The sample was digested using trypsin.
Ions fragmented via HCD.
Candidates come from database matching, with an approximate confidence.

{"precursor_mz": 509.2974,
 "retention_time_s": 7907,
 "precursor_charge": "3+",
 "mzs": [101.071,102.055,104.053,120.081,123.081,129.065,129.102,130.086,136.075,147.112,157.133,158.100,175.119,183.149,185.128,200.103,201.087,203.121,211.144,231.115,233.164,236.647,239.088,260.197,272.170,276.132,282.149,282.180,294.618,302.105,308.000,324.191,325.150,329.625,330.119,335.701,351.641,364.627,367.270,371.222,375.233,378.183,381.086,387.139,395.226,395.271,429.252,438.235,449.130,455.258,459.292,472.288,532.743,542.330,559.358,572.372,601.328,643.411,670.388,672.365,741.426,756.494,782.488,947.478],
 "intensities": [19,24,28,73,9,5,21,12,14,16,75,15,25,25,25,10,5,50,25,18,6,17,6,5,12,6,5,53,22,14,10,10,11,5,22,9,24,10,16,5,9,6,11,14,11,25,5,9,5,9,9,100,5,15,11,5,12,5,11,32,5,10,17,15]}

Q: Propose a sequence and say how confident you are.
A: AIPLAIFQAEPTVR (almost certain, 99%)

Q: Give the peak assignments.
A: 101.071: immonium Q | 102.055: immonium E | 120.081: immonium F | 157.133: a2 | 175.119: y1 | 183.149: int IP-CO | 185.128: b2 | 200.103: int QA | 201.087: int AE | 211.144: int IP | 236.647: y4++ | 276.132: int FQ | 282.180: b3 | 375.233: y3 | 455.258: y4-NH3 | 472.288: y4 | 542.330: int PLAIF | 601.328: y5 | 670.388: int PLAIFQ | 672.365: y6

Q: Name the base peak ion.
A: The m/z 472.288 peak is y4, meaning the last 4 residues (PTVR), charge 1+.

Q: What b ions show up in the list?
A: b2 and b3.

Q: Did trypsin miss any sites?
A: None were missed.